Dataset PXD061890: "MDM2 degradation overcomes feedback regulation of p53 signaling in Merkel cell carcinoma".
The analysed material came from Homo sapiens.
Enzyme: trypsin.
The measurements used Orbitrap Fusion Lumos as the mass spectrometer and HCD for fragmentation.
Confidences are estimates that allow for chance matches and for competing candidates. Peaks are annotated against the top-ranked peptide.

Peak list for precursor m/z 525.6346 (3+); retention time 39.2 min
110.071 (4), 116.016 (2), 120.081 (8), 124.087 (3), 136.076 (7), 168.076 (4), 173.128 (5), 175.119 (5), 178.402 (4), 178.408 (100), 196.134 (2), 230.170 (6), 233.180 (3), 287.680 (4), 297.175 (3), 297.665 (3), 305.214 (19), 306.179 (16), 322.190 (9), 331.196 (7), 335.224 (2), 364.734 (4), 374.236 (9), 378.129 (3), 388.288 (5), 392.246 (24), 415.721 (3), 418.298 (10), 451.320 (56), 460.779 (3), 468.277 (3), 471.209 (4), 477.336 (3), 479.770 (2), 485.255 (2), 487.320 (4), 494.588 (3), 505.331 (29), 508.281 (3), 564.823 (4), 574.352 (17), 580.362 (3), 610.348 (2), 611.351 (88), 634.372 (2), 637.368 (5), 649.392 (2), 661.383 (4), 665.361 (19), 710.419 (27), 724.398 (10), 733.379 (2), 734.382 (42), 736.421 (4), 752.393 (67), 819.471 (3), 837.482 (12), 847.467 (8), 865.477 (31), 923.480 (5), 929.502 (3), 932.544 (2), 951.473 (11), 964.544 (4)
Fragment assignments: 451.32: y1, 611.35: y2, 306.18: y2^2, 710.42: y3, 392.25: b1, 505.33: b2, 665.36: b3, 752.39: b4, 865.48: b5, 964.54: b6, 297.67: y2-NH3^2, 487.32: b2-H2O, 734.38: b4-H2O, 847.47: b5-H2O, 477.34: a2, 637.37: a3, 724.40: a4, 837.48: a5, 305.21: intact tag
Sequence: [TMTpro]-SLC[Carbamidomethyl]SLVC[Carbamidomethyl]K[TMTpro], probability 99%
Modified residues: a TMTpro tag on the N-terminus, carbamidomethylation on C3, carbamidomethylation on C7 and a TMTpro tag on K8 | Chemical formula: C55[13C]14H121N13[15N]4O19S2 | Monoisotopic mass: 1573.8817 Da | Intensity explained: 61% | Cleavages seen: 7 of 7 | Protein match: FGGY carbohydrate kinase domain-containing protein (FGGY, Q96C11) | Protein's organism: Homo sapiens | Neutral mass: 1573.882 Da | Residues the ladder does not order: none